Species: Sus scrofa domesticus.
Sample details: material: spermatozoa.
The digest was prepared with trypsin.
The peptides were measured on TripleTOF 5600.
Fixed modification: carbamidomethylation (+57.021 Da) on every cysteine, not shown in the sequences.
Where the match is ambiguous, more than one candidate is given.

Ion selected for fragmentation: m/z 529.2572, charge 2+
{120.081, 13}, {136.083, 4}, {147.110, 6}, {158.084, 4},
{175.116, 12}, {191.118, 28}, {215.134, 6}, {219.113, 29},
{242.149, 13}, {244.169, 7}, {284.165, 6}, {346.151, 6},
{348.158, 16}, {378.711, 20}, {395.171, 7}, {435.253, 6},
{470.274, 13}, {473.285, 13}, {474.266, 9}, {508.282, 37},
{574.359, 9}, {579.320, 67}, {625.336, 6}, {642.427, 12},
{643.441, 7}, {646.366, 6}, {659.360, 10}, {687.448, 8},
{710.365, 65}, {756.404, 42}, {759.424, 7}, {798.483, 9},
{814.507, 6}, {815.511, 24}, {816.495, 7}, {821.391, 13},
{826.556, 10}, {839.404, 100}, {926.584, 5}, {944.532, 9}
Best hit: AFEMAGYIR
Probability correct: 90%
PTMs: none
Molecular formula: C48H72N12O13S
Theoretical neutral mass: 1056.5063 Da
Matched intensity: 56%
Cleavages seen: 5 of 8
Protein match: Profilin (LOC102159063, A0A4X1TIP0)
Protein positions: 135-143
Measured neutral mass: 1056.500 Da
Order not fixed by the main ion series: A1-F2, G6-I8
Labelled peaks: 120.081: immonium F, 175.116: y1, 191.118: a2, 219.113: b2, 348.158: b3, 508.282: y4, 579.320: y5, 710.365: y6, 821.391: y7-H2O, 839.404: y7